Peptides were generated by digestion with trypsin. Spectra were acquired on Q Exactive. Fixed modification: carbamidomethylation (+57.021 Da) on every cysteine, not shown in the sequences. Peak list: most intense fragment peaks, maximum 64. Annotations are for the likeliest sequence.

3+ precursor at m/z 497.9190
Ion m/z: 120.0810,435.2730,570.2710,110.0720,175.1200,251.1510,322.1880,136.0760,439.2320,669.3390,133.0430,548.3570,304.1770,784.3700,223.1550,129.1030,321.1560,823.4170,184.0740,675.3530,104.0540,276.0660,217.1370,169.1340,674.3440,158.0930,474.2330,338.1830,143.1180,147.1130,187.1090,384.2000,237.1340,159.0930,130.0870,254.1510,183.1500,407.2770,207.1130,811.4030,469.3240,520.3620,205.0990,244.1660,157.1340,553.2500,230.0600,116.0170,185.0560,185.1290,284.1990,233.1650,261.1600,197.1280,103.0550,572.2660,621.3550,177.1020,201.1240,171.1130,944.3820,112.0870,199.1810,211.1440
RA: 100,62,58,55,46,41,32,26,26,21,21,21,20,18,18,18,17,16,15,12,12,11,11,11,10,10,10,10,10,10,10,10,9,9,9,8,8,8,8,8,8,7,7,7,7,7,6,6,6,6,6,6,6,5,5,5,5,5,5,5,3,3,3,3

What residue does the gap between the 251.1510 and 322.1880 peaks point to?
Observed 71.0370, residue mass 71.0371, matched to alanine (A).

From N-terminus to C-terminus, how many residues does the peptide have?
Length: 12 residues.

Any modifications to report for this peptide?
None to report.

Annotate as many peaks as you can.
y1 = 175.1200, y2 = 338.1830, y3 = 439.2320, y4 = 570.2710, y5 = 669.3390, y6 = 784.3700, b2 = 251.1510, b3 = 322.1880, b4 = 435.2730, b5 = 548.3570, b7 = 823.4170, y1-NH3 = 158.0930, y2-NH3 = 321.1560, y4-NH3 = 553.2500, b3-H2O = 304.1770, a2 = 223.1550, a4 = 407.2770, a5 = 520.3620, internal-LA-CO = 157.1340, internal-LA = 185.1290, internal-CD = 276.0660, imm M = 104.0540, imm H = 110.0720, imm R-NH3 = 112.0870, imm C(cam) = 133.0430, imm Y = 136.0760

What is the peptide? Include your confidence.
HLALLCDVMTYR
Estimated confidence: very strong, 99%

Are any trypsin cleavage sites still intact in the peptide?
Missed cleavages: none.

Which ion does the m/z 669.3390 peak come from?
The peak at m/z 669.3390 belongs to y5, i.e. the last 5 residues (VMTYR), charge 1+.